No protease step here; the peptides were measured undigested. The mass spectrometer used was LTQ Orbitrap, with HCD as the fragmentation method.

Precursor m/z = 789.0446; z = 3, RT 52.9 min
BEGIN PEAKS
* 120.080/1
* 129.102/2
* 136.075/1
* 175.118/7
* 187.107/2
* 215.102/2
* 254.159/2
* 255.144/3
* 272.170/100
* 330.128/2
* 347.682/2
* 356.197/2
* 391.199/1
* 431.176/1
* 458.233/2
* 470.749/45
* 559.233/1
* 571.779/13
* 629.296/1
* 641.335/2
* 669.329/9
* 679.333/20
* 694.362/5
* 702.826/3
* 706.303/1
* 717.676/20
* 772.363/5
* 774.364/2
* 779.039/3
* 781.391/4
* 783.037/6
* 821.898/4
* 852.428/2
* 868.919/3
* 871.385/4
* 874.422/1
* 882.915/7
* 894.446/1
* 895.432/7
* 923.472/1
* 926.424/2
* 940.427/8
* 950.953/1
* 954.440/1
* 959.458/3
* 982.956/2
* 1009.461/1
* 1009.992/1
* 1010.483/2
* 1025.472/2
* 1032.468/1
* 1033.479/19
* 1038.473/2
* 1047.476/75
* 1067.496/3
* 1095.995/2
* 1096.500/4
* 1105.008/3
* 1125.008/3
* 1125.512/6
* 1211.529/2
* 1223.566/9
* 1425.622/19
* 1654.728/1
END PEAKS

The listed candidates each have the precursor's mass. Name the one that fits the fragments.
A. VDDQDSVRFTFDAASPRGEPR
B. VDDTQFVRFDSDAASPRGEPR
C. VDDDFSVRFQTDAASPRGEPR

Which one? B, VDDTQFVRFDSDAASPRGEPR.

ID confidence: 99%
Assignments: 120.080 is immonium F, 175.118 is y1, 187.107 is a2, 215.102 is b2, 254.159 is y2-H2O, 255.144 is y2-NH3, 272.170 is y2, 330.128 is b3, 347.682 is y6-NH3(2+), 356.197 is y6(2+), 391.199 is y7-NH3(2+), 431.176 is b4, 458.233 is y4, 470.749 is y9(2+), 559.233 is b5, 571.779 is y11(2+), 629.296 is y12(2+), 679.333 is y18(3+), 694.362 is y6-NH3, 702.826 is y13(2+), 706.303 is b6, 717.676 is y19(3+), 772.363 is y14-NH3(2+), 781.391 is y7-NH3, 783.037 is parent-H2O(3+), 821.898 is y15-NH3(2+), 852.428 is y8-NH3, 895.432 is y16-NH3(2+), 923.472 is y9-NH3, 954.440 is b17(2+), 959.458 is y17-NH3(2+), 982.956 is b18(2+), 1009.992 is y18-NH3(2+), 1038.473 is b19-H2O(2+), 1047.476 is b19(2+), 1067.496 is y19-NH3(2+), 1095.995 is b20(2+), 1096.500 is b20(2+) M+1, 1125.008 is y20-NH3(2+), 1125.512 is y20-NH3(2+) M+1, 1223.566 is b10, 1425.622 is b12, 1654.728 is b15